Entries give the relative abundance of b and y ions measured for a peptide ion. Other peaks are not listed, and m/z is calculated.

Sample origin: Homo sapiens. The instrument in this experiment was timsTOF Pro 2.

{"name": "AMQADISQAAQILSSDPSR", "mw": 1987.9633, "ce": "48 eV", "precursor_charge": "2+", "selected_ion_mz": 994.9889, "peaks": [[331.143, 523, "b3"], [359.204, 380, "y3"], [402.181, 306, "b4"], [474.231, 274, "y4"], [517.208, 655, "b5"], [561.263, 494, "y5"], [630.292, 630, "b6"], [648.295, 999, "y6"], [717.324, 245, "b7"], [761.379, 609, "y7"], [845.382, 333, "b8"], [874.463, 852, "y8"], [916.419, 444, "b9"], [987.456, 204, "b10"], [1002.521, 505, "y9"], [1073.559, 204, "y10"], [1115.515, 193, "b11"], [1144.596, 338, "y11"], [1228.599, 184, "b12"], [1272.654, 285, "y12"], [1341.683, 136, "b13"], [1359.686, 111, "y13"], [1472.770, 168, "y14"], [1587.797, 116, "y15"], [1658.834, 93, "y16"]]}

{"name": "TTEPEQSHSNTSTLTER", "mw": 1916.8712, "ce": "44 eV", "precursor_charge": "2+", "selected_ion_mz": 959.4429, "peaks": [[518.293, 359, "y4"], [706.373, 449, "y6"], [773.331, 483, "b7"], [807.421, 370, "y7"], [910.390, 404, "b8"], [997.422, 999, "b9"], [1008.496, 460, "y9"], [1586.740, 954, "y14"]]}

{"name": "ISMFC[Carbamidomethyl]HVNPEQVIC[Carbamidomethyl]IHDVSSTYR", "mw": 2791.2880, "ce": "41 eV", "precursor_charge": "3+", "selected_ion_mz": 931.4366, "peaks": [[482.728, 770, "y8 2+"], [613.294, 647, "y5"], [619.285, 402, "y10 2+"], [639.263, 514, "b5"], [672.297, 497, "b11 2+"], [712.362, 926, "y6"], [776.322, 402, "b6"], [827.389, 999, "y7"], [858.389, 647, "b14 2+"], [875.390, 547, "b7"], [902.438, 698, "y15 2+"], [964.448, 759, "y8"], [989.433, 502, "b8"], [1008.994, 491, "y17 2+"], [1077.523, 268, "y18 2+"], [1077.532, 324, "y9"], [1231.073, 447, "y20 2+"], [1237.563, 206, "y10"]]}

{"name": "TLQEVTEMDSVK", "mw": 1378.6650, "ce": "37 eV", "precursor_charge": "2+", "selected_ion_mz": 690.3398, "peaks": [[215.139, 171, "b2"], [246.181, 84, "y2"], [333.213, 368, "y3"], [343.198, 240, "b3"], [448.240, 194, "y4"], [472.240, 227, "b4"], [571.309, 119, "b5"], [579.281, 336, "y5"], [672.356, 119, "b6"], [708.323, 450, "y6"], [809.371, 999, "y7"], [908.439, 576, "y8"], [932.439, 54, "b8"], [1037.482, 364, "y9"], [1134.498, 56, "b10"], [1165.541, 258, "y10"], [1278.625, 130, "y11"]]}

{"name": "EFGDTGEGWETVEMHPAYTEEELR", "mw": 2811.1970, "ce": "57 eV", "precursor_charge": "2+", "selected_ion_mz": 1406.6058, "peaks": [[675.331, 999, "y5"], [979.379, 922, "b9"], [1107.532, 183, "y9"], [1603.742, 682, "y13"], [1704.790, 845, "y14"]]}

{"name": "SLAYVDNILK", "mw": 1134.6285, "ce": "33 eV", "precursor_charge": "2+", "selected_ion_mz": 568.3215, "peaks": [[260.197, 326, "y2"], [373.281, 802, "y3"], [435.224, 699, "b4"], [487.324, 585, "y4"], [602.351, 513, "y5"], [701.419, 999, "y6"], [864.483, 269, "y7"], [935.520, 740, "y8"]]}

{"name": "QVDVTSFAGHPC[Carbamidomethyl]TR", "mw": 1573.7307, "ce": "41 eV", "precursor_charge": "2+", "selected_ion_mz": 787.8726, "peaks": [[343.161, 966, "b3"], [442.230, 651, "b4"], [533.250, 999, "y4"], [543.277, 657, "b5"], [727.330, 638, "y6"], [798.368, 683, "y7"], [848.415, 348, "b8"], [945.436, 993, "y8"], [1032.468, 335, "y9"], [1042.495, 322, "b10"], [1133.516, 782, "y10"], [1232.584, 539, "y11"], [1347.611, 394, "y12"]]}

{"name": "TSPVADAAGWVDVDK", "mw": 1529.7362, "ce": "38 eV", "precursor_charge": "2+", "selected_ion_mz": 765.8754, "peaks": [[262.140, 102, "y2"], [456.245, 535, "b5"], [476.235, 556, "y4"], [575.304, 494, "y5"], [642.309, 438, "b7"], [713.346, 535, "b8"], [761.383, 433, "y6"], [818.404, 994, "y7"], [889.441, 780, "y8"], [960.479, 556, "y9"], [1055.516, 418, "b11"], [1075.505, 999, "y10"], [1146.543, 647, "y11"], [1170.543, 566, "b12"], [1245.611, 46, "y12"], [1342.664, 143, "y13"]]}

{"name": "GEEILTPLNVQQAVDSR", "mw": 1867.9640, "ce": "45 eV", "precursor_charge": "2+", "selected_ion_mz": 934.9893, "peaks": [[316.114, 999, "b3"], [429.198, 465, "b4"], [542.282, 392, "b5"], [547.283, 452, "y5"], [643.330, 607, "b6"], [803.401, 265, "y7"], [1016.512, 219, "y9"], [1129.596, 365, "y10"], [1226.649, 178, "y11"], [1327.696, 639, "y12"], [1440.781, 379, "y13"]]}

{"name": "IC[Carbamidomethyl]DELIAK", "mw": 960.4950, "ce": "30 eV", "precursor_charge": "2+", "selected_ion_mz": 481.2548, "peaks": [[331.234, 496, "y3"], [518.192, 999, "b4"], [573.361, 470, "y5"], [631.276, 393, "b5"], [688.388, 586, "y6"], [848.418, 709, "y7"]]}

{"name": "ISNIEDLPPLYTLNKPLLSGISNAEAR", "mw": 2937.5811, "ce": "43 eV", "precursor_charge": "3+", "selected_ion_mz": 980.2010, "peaks": [[315.166, 537, "b3"], [428.250, 471, "b4"], [446.236, 541, "y4"], [557.293, 585, "b5"], [614.338, 739, "y12 2+"], [647.311, 405, "y6"], [672.320, 797, "b6"], [760.395, 312, "y7"], [785.404, 370, "b7"], [842.473, 616, "y16 2+"], [882.457, 396, "b8"], [904.448, 106, "y9"], [979.509, 286, "b9"], [980.547, 400, "y18 2+"], [1018.077, 273, "b18 2+"], [1029.073, 317, "y19 2+"], [1077.599, 999, "y20 2+"], [1134.141, 321, "y21 2+"], [1227.669, 409, "y12"], [1247.184, 264, "b23 2+"], [1256.176, 920, "y23 2+"], [1312.718, 365, "y24 2+"], [1369.740, 308, "y25 2+"], [1469.807, 290, "y14"]]}